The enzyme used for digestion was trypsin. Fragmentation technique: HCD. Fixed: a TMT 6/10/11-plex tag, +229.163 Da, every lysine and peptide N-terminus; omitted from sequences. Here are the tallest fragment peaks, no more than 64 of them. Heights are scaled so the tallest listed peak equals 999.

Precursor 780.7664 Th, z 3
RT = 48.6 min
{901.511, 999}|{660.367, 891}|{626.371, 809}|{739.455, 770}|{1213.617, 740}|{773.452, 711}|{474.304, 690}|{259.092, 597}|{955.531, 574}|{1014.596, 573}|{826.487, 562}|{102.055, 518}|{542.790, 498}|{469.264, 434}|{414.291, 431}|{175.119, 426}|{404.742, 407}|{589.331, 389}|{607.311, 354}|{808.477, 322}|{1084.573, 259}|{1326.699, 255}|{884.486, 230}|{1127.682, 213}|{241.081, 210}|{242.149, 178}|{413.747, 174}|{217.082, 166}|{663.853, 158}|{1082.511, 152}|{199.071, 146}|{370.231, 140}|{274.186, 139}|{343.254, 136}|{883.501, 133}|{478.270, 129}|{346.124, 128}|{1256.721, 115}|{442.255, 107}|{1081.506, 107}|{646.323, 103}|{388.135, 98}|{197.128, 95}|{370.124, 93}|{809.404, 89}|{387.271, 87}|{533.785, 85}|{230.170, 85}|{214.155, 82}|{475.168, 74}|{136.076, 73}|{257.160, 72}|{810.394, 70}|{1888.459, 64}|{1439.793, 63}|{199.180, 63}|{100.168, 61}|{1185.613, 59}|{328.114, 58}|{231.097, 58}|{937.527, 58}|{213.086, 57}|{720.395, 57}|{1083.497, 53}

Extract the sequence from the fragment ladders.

From precursor m/z 780.7664 and charge 3+, the neutral mass comes to 2339.277 Da.

Start at 19.018 (water plus a proton) and follow the y series from the C-terminus:
y1 175.119: +156.101 = R
y2 274.186: +99.067 = V
y3 387.271: +113.085 = L/I
y4 474.304: +87.033 = S
y5 589.331: +115.027 = D
y6 660.367: +71.036 = A
y7 773.452: +113.085 = L/I
y8 901.511: +128.059 = Q
y9 1014.596: +113.085 = L/I
y10 1127.682: +113.086 = L/I
y11 1256.721: +129.039 = E
Whole peptide (MH+) minus the last y ion: 1083.56 = a gap (residues unknown)

b-ion ladder, read starting at the N-terminus, from a single proton (1.007):
b1 343.254: +342.247 = L/I with the terminal +229.16
b2 414.291: +71.037 = A
b4 626.371: +212.080 = possibly D + P
b5 739.455: +113.084 = L/I
b6 826.487: +87.032 = S
b7 955.531: +129.044 = E
b8 1084.573: +129.042 = E
b9 1213.617: +129.044 = E
b10 1326.699: +113.082 = L/I
b11 1439.793: +113.094 = L/I

Together the steps give LA[212.080]LSEEELLQLADSLVR, with each open stretch written as its mass. L is written for L/I.

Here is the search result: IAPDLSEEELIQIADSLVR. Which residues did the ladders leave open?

Gap 212.080 -> PD (212.080)
The whole peptide comes to 2339.279 Da, against 2339.277 measured.

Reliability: 0.90
Matched peaks:
mz,ion
102.055,imm E
175.119,y1
199.071,int. SE-H2O
213.086,int. PD
214.155,int. IQ-CO
217.082,int. SE
230.170,cleaved tag
231.097,int. EE-CO
241.081,int. EE-H2O
242.149,int. IQ
257.160,y2-NH3
259.092,int. EE
274.186,y2
328.114,int. SEE-H2O
343.254,b1
346.124,int. SEE
370.124,int. EEE-H2O
387.271,y3
388.135,int. EEE
414.291,b2
442.255,y8-H2O++
474.304,y4
475.168,int. SEEE
589.331,y5
626.371,b4
660.367,y6
739.455,b5
773.452,y7
808.477,b6-H2O
826.487,b6
883.501,y8-H2O
884.486,y8-NH3
901.511,y8
937.527,b7-H2O
955.531,b7
1014.596,y9
1084.573,b8
1127.682,y10
1185.613,a9
1213.617,b9
1256.721,y11
1326.699,b10
1439.793,b11